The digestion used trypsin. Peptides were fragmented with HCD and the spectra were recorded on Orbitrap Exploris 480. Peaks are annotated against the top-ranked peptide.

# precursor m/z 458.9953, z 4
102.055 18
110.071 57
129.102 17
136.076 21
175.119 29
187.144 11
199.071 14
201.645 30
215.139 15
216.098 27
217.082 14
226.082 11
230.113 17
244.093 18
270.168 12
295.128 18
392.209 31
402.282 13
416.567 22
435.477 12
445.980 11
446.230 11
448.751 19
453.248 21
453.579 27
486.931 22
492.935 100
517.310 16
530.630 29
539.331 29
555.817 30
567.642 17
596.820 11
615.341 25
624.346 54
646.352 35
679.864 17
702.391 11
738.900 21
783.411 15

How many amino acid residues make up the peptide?
A total of 15 residues.

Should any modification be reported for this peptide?
No modification to report.

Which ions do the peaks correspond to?
175.119 y1 +R, 402.282 y3 +VK, 201.645 y3(2+), 517.310 y4 +D, 646.352 y5 +E, 783.411 y6 +H, 392.209 y6(2+), 448.751 y7(2+) +L, 555.817 y9(2+) +TL, 624.346 y10(2+) +H, 416.567 y10(3+), 738.900 y12(2+) +TQ, 492.935 y12(3+), 530.630 y13(3+) +I, 244.093 b2 +NE, 615.341 y10-H2O(2+), 679.864 y11-NH3(2+), 226.082 b2-H2O, 216.098 a2, 187.144 int(IT-CO), 215.139 int(IT), 230.113 int(TQ), 102.055 E immonium, 110.071 H immonium

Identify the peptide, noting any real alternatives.
  NEITQHTLLHEDVKR - 99%

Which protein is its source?
Citrate synthase (C0Q91_22285, A0A2A2UCH6, Streptomyces albidoflavus), residues 106 to 120.

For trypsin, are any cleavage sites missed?
1, after K14.